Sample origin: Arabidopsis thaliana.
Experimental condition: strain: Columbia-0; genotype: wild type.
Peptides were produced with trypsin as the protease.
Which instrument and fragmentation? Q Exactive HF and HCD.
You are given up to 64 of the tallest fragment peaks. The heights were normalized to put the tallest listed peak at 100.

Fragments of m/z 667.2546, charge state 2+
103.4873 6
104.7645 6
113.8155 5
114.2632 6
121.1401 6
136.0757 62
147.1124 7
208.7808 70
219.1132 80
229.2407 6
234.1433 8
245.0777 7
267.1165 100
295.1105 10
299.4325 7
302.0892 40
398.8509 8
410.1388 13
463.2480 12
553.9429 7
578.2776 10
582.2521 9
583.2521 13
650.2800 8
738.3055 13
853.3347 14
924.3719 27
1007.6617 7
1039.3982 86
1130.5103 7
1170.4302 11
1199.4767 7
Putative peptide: YMDADC[+57.0215]DTGASK (0.99)
PTMs: carbamidomethylation on C6
Calculated mass: 1332.4962 Da
Mass error: -1.2 ppm
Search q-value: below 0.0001
Observed mass: 1332.495 Da
Explained peaks: imm(Y) (136.0757), y1 (147.1124), y2 (234.1433), a2 (267.1165), b2 (295.1105), b3 (410.1388), y5 (463.2480), y6 (578.2776), y7 (738.3055), y8 (853.3347), y9 (924.3719), y10 (1039.3982), y11 (1170.4302)